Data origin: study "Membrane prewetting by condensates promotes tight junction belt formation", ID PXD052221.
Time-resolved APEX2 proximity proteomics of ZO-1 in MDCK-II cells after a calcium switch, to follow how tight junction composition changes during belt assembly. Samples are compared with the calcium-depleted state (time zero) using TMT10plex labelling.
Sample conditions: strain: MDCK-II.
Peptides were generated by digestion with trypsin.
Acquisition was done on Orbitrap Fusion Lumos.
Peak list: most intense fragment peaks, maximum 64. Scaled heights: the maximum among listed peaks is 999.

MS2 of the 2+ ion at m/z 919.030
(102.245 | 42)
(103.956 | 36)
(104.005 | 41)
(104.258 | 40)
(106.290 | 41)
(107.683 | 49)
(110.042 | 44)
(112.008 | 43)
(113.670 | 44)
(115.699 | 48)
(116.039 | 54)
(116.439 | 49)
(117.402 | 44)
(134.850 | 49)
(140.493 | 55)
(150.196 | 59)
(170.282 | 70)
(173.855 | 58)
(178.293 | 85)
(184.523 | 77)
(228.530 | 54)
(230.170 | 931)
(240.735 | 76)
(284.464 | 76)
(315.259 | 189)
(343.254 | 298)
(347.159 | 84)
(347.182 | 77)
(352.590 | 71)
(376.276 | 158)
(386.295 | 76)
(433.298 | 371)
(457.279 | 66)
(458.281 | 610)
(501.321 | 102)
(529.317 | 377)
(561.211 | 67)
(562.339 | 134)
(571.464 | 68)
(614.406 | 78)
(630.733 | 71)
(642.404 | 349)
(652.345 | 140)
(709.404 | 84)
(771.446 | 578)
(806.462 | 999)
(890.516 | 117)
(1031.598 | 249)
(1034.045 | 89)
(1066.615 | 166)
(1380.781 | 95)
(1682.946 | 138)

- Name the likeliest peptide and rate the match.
  [+229.1629]-IDALEFLPFEGK[+229.1629] (0.99)

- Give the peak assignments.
  230.170	whole tag
315.259	a1
343.254	b1
376.276	y1
433.298	y2
458.281	b2
501.321	a3
529.317	b3
562.339	y3
614.406	a4
642.404	b4
709.404	y4
771.446	b5
806.462	y5
1031.598	b7
1066.615	y7